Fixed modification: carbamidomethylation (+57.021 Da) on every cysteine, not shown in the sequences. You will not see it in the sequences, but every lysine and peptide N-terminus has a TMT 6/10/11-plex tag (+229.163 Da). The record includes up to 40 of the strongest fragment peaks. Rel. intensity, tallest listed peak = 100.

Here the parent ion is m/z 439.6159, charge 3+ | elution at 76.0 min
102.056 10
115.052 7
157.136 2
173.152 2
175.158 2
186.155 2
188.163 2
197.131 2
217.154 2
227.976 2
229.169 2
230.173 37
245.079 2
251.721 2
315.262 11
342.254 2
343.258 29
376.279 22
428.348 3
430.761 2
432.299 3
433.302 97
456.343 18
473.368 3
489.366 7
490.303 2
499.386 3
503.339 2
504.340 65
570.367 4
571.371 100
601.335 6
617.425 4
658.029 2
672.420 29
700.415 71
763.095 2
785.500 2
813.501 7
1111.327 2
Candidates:
- LLDELAGK: confident, 99%
Mods: only the fixed ones | Calculated mass: 1315.8117 Da | Precursor mass error: +10.7 ppm | Cleavages seen: 7 of 7 | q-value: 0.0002 | Protein: Laminin subunit beta-1 (Lamb1, P02469) | Observed mass: 1315.826 Da | Stretches of unproven order: none
Ion assignments:
102.056 imm. E
217.154 y2^2
230.173 cleaved tag
245.079 int. DE
315.262 a1
343.258 b1
376.279 y1
428.348 a2
433.302 y2
456.343 b2
504.340 y3
571.371 b3
617.425 y4
672.420 a4
700.415 b4
785.500 a5
813.501 b5

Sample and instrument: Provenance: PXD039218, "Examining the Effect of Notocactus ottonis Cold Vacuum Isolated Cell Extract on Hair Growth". Sample details: organism: Mus musculus; material: skin; treatment: vehicle (propylene glycol, ethanol, water); time: 1 week; fraction: 4. The protease here was trypsin. Tandem mass spectra were obtained on Q Exactive by means of HCD fragmentation.